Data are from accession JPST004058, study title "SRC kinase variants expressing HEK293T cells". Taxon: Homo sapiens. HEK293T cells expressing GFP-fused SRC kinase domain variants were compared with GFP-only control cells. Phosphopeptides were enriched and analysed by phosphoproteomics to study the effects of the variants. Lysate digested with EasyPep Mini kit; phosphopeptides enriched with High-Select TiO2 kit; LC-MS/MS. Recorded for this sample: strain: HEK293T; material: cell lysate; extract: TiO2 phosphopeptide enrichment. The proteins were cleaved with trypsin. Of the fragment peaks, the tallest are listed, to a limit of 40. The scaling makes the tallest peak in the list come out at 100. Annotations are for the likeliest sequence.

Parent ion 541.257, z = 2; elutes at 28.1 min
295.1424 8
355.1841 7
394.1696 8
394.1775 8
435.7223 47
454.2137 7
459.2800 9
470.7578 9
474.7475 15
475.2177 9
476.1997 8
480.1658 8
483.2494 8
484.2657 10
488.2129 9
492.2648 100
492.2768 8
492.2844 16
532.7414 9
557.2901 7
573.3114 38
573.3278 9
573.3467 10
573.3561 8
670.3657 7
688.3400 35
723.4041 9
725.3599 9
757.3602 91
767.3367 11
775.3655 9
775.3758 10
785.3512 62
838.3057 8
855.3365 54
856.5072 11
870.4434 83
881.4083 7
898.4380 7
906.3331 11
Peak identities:
m/z 394.1775: b3
m/z 435.7223: y8-H3PO4++
m/z 476.1997: y8-NH3++
m/z 492.2648: prec-H3PO4++
m/z 532.7414: prec-NH3++
m/z 573.3114: y5
m/z 688.3400: y6
m/z 757.3602: y7-H3PO4
m/z 838.3057: y7-NH3
m/z 855.3365: y7
m/z 870.4434: y8-H3PO4
Putative peptide: LLS[Phospho]DNGINR - 99%
Mods: phosphorylation on S3
Molecular formula: C41H73N14O18P
Monoisotopic mass: 1080.4965 Da
Explained intensity: 60%
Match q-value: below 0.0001
From protein: Bromodomain and PHD finger-containing protein 3 (BRPF3, Q9ULD4)
Organism: Homo sapiens
Order not shown by the fragments: N5-R9